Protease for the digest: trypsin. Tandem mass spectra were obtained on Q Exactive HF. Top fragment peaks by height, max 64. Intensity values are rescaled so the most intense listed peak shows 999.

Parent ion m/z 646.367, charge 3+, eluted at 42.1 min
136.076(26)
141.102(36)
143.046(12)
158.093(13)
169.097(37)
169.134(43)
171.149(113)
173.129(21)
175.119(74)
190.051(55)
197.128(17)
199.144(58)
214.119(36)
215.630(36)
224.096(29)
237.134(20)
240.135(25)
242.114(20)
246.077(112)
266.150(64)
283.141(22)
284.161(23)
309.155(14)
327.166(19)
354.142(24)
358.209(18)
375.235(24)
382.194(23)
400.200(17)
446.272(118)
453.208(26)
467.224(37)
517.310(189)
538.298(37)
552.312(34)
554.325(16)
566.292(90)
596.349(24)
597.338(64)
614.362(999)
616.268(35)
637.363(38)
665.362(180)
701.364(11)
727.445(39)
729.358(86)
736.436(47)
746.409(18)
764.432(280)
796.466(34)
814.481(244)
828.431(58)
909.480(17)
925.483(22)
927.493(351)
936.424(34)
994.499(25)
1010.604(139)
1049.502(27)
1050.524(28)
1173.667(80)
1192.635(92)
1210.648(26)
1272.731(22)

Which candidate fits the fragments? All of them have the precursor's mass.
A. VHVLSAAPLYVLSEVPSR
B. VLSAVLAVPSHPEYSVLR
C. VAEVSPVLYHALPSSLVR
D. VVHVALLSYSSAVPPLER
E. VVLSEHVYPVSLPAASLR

E
How many b and y ions match? 2 for A, 2 for B, 1 for C, 2 for D and 16 for E.

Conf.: 99%
Ions assigned:
- y1, 175.119
- y3, 375.235
- y4, 446.272
- y5, 517.310
- y6, 614.362
- y7, 727.445
- y8, 814.481
- y10, 1010.604
- y11, 1173.667
- y12, 1272.731
- b2, 199.144
- b6, 665.362
- b7, 764.432
- b8, 927.493
- b11, 1210.648
- b14(2+), 746.409
- y1-17, 158.093
- y3-17, 358.209
- y6-18, 596.349
- y6-17, 597.338
- y8-18, 796.466
- b8-18, 909.480
- b11-18, 1192.635
- a2, 171.149
- a6, 637.363
- a7, 736.436
- int PA-28, 141.102
- int PA, 169.097
- int PV-28, 169.134
- int PV, 197.128
- int HV, 237.134
- int PAA, 240.135
- int PVS-18, 266.150
- int PVS, 284.161
- int PAAS, 327.166
- int SEH, 354.142
- int HVY, 400.200
- int SEHV, 453.208
- int LSEH, 467.224
- immonium Y, 136.076